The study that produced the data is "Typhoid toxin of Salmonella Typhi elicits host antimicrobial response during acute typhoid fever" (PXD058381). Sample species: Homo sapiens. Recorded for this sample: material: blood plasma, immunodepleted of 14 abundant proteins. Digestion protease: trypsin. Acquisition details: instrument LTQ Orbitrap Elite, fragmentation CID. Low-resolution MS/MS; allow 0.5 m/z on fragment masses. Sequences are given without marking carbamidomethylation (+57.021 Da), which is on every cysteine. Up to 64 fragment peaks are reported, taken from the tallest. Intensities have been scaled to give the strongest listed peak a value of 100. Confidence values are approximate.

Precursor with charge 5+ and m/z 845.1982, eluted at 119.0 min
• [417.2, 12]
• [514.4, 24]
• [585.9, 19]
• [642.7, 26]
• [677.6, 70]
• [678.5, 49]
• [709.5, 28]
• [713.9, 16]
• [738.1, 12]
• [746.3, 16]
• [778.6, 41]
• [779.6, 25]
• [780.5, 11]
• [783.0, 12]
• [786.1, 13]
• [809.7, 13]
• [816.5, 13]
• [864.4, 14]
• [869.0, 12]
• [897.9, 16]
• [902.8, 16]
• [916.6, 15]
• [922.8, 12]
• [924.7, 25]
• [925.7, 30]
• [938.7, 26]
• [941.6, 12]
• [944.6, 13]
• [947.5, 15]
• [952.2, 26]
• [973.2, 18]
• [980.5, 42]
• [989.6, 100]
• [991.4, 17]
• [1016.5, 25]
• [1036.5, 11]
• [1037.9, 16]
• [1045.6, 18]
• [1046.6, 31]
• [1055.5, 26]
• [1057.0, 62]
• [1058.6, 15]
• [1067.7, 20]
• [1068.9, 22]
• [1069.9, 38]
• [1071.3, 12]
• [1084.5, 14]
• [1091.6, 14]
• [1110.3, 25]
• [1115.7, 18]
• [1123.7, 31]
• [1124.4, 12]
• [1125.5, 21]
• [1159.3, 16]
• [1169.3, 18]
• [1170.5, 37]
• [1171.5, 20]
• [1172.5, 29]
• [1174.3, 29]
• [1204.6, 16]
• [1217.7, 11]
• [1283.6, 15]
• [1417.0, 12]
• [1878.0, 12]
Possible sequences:
* TNPTGTQELLDIANYLMEQIQDDCTGDEDYTYLILR | fairly confident, 90%
Theoretical neutral mass: 4220.9406 Da; Precursor mass error: +3.3 ppm; Intensity explained: 26%; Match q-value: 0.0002; Measured neutral mass: 4220.955 Da; Order not fixed by the main ion series: T1-L10, I12-M17, E18-Q19, Q21-D29, L33-R36
Fragment annotation:
y4 514.4
y5 677.6
y6 778.6
y6 iso1 779.6
b17++ 938.7
y7 941.6
y17++ 1045.6
b10 1055.5
b20++ 1123.7
b11 1170.5
b11 iso1 1171.5
y19++ 1174.3
b12 or y10-NH3 1283.6